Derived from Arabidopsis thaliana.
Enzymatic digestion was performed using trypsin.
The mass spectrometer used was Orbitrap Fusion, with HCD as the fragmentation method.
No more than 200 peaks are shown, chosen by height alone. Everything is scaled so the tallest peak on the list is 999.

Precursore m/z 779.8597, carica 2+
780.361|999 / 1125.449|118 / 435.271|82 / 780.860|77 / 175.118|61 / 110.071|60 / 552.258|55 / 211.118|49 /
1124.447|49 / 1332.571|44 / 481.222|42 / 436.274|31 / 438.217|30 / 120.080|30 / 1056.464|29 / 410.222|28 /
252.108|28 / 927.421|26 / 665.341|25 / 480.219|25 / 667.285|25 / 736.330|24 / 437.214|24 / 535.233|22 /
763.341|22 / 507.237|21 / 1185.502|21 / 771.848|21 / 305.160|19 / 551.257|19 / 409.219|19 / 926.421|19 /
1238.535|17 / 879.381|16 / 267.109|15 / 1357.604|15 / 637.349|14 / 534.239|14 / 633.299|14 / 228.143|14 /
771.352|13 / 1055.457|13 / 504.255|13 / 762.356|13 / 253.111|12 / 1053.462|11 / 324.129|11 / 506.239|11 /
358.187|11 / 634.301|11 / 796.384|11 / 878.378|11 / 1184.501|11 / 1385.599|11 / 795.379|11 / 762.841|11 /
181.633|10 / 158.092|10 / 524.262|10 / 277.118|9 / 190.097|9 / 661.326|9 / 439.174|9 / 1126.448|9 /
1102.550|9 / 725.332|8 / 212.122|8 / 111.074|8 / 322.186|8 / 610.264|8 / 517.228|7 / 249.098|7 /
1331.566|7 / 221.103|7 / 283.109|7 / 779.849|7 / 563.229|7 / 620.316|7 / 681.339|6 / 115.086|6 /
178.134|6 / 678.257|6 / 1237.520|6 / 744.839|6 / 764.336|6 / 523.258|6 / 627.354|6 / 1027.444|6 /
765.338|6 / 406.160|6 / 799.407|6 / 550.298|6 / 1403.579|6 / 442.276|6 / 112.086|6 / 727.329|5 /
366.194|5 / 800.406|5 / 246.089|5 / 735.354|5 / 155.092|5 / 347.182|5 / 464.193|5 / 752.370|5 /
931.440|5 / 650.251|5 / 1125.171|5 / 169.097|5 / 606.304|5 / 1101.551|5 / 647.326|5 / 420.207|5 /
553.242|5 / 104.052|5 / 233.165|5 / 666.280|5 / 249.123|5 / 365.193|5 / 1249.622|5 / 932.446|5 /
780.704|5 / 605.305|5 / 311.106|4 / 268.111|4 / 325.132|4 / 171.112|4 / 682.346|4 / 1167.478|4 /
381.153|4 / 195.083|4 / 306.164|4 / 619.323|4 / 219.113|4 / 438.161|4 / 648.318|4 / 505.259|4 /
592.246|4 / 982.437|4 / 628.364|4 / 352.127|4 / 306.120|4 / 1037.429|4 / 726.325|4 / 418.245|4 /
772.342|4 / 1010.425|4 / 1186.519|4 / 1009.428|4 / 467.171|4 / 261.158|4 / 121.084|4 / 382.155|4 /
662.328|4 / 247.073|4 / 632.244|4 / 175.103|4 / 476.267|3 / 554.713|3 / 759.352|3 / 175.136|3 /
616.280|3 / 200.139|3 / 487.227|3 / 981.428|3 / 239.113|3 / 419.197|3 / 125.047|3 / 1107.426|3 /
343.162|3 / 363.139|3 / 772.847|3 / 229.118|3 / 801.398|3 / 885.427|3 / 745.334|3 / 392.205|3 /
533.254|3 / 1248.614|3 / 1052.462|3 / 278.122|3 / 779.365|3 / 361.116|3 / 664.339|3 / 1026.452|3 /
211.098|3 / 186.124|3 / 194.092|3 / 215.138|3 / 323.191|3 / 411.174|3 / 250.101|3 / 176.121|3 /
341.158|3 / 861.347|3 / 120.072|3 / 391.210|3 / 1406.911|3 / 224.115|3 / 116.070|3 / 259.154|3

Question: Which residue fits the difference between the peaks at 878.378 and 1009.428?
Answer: Spacing 131.050 -> methionine (M), residue mass 131.040.

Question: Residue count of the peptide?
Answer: Number of residues: 12.

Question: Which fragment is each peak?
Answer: 175.118 -> y1 +R | 322.186 -> y2 +F | 435.271 -> y3 +L | 550.298 -> y4 +D | 681.339 -> y5 +M | 795.379 -> y6 +N | 926.421 -> y7 +M | 1055.457 -> y8 +E | 1184.501 -> y9 +E | 1331.566 -> y10 +F | 228.143 -> b2 +AR | 504.255 -> b4 +FE | 633.299 -> b5 +E | 878.378 -> b7 +MN | 1009.428 -> b8 +M | 1124.447 -> b9 +D | 1237.520 -> b10 +L | 158.092 -> y1-NH3 | 305.160 -> y2-NH3 | 418.245 -> y3-NH3 | 1167.478 -> y9-NH3 | 211.118 -> b2-NH3 | 358.187 -> b3-NH3 | 487.227 -> b4-NH3 | 861.347 -> b7-NH3 | 1107.426 -> b9-NH3 | 610.264 -> b10-H2O^2 | 605.305 -> a5 | 981.428 -> a8 | 771.352 -> precursor-NH3^2 | 361.116 -> internal NMD | 406.160 -> internal FEE | 104.052 -> immonium M | 112.086 -> immonium R-NH3 | 120.080 -> immonium F | 121.084 -> immonium F+i | 176.121 -> y1+i | 212.122 -> b2-NH3+i | 306.164 -> y2-NH3+i | 323.191 -> y2+i | 436.274 -> y3+i | 505.259 -> b4+i | 634.301 -> b5+i | 682.346 -> y5+i | 771.848 -> precursor-NH3^2+i | 796.384 -> y6+i | 982.437 -> a8+i | 1010.425 -> b8+i

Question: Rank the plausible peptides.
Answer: ARFEEMNMDLFR - 99%

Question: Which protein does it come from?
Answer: Heat shock 70 kDa protein 5 (HSP70-5, Q9S9N1), residues 305 to 316; it is shared, with other genes numbering 2.